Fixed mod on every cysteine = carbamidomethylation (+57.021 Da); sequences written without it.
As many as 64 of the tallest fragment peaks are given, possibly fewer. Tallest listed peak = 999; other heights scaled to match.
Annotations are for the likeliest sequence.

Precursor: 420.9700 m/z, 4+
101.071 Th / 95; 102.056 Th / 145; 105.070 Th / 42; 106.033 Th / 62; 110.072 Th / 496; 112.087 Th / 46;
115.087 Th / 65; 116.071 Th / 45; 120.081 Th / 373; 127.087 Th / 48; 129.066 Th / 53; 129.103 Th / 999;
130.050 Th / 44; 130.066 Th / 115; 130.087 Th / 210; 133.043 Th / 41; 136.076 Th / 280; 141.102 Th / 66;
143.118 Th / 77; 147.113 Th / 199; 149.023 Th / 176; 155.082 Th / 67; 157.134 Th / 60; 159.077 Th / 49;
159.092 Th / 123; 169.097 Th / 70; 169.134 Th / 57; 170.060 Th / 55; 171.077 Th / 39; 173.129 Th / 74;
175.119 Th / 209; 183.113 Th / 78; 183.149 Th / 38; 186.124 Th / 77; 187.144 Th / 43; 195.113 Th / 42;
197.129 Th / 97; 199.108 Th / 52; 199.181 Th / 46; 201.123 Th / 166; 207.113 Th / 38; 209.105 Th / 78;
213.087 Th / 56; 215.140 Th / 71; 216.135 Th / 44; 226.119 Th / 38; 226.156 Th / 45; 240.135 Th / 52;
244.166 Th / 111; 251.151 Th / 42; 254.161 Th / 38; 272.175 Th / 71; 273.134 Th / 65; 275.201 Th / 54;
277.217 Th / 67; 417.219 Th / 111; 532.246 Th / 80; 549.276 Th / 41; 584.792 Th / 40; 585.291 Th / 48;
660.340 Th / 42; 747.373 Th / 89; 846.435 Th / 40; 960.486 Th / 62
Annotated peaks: 417.219: y3 | 532.246: y4 | 660.340: y5 | 747.373: y6 | 846.435: y7 | 960.486: y8 | 549.276: y9++ | 584.792: y10++ | 129.066: y1-H2O | 130.050: y1-NH3 | 186.124: a2 | 101.071: imm Q | 110.072: imm H | 112.087: imm R-NH3 | 159.092: imm W | 585.291: y10++ M+1
Rank 1: VNWLAHNVSKDNRQ [confident]
PTMs: none
Elemental formula: C72H113N25O22
Mass error: +1.0 ppm
Protein: Phosphatidylinositol 4,5-bisphosphate 3-kinase catalytic subunit delta isoform (PIK3CD, O00329)
Residues: 1031-1044
Species: Homo sapiens

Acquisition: In terms of species, the sample is from Homo sapiens. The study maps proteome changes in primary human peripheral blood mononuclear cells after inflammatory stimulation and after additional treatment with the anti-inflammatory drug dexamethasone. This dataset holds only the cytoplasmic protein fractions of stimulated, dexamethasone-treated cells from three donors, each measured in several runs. Recorded for this sample: material: peripheral blood mononuclear cells; treatment: inflammatory stimulation plus dexamethasone; extract: cytoplasmic proteins. Fragmentation was done with HCD.